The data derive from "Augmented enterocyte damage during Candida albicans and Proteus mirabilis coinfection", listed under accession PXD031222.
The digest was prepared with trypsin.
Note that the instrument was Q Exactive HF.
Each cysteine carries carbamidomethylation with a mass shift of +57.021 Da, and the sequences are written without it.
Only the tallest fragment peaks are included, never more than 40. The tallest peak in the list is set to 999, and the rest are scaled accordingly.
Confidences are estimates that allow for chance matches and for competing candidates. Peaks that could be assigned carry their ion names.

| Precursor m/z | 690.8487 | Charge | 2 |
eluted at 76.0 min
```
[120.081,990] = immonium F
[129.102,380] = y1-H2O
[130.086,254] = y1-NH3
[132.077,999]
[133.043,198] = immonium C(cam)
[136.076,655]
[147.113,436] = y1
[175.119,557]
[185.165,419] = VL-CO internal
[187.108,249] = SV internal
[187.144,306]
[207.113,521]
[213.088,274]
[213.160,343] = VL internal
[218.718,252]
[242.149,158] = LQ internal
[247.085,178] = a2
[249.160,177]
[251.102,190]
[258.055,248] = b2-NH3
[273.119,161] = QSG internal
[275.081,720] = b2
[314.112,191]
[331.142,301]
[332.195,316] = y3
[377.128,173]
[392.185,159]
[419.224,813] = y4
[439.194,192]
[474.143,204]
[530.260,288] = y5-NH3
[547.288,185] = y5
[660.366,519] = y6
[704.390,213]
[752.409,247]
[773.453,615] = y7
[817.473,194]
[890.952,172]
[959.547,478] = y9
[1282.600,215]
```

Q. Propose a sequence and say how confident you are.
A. {"NCFSVLLQSGQK": 0.99}